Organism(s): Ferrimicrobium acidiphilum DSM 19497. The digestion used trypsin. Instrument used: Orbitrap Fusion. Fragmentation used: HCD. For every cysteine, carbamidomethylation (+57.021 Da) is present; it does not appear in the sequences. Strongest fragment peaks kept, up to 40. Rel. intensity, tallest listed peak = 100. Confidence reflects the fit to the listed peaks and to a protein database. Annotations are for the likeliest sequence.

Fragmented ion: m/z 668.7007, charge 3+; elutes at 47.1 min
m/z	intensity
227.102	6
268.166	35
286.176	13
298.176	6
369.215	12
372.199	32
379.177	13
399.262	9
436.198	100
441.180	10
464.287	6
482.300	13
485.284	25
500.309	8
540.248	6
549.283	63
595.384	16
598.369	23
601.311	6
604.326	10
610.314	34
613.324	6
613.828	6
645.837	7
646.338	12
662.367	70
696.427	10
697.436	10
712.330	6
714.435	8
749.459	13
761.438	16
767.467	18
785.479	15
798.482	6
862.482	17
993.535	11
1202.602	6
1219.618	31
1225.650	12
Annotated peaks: {"internal PE": 227.102, "b3-H2O": 268.166, "b3": 286.176, "y4-CH4SO": 372.199, "y3": 379.177, "b4": 399.262, "y4": 436.198, "b5-H2O": 482.300, "y5-CH4SO": 485.284, "b5": 500.309, "y5": 549.283, "b6-H2O": 595.384, "y6-CH4SO": 598.369, "y11-H2O++": 601.311, "y11++": 610.314, "y12++": 645.837, "y6": 662.367, "b7-H2O": 696.427, "y7-CH4SO": 697.436, "b7": 714.435, "y7": 761.438, "b8-H2O": 767.467, "b8": 785.479, "y8-CH4SO": 798.482, "y8": 862.482, "y11-NH3": 1202.602, "y11": 1219.618, "b12-H2O": 1225.650}
Suggested sequence: ATLLTLTAPEMTVLLGGM(ox)R
Est. probability: 99%
Error: +0.4 ppm; Share of listed intensity explained: 86%; Taxon: Ferrimicrobium acidiphilum; Precursor neutral mass: 2003.080 Da